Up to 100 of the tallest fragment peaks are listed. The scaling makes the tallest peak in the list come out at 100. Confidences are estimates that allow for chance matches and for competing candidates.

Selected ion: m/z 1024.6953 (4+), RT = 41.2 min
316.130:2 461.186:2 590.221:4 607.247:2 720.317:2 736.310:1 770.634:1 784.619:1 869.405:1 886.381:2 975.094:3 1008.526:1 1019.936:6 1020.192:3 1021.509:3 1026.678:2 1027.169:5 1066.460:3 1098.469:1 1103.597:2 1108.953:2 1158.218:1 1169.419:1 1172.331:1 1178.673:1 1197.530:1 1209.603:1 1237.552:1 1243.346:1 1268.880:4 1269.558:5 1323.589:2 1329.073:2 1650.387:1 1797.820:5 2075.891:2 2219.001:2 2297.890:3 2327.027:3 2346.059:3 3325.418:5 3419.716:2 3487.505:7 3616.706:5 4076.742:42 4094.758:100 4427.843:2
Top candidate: QYWEYQFQHQPSQEEC(cam)EGSSLSAVFEHFAMMQR selected as M+1 (possible)
Fragment matches: b4-NH3 (590.221); b4 (607.247); y23+++ (886.381); precursor-H2O++++ (1019.936); precursor-H2O++++ iso1 (1020.192); y27+++ (1066.460); y23++ (1329.073); y16 (1797.820); b17 (2297.890); y28 (3325.418)

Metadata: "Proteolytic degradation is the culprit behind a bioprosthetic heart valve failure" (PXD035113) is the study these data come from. Sampled organism(s): Homo sapiens. Proteins were proteolysed with trypsin. What were the spectra measured on? maXis.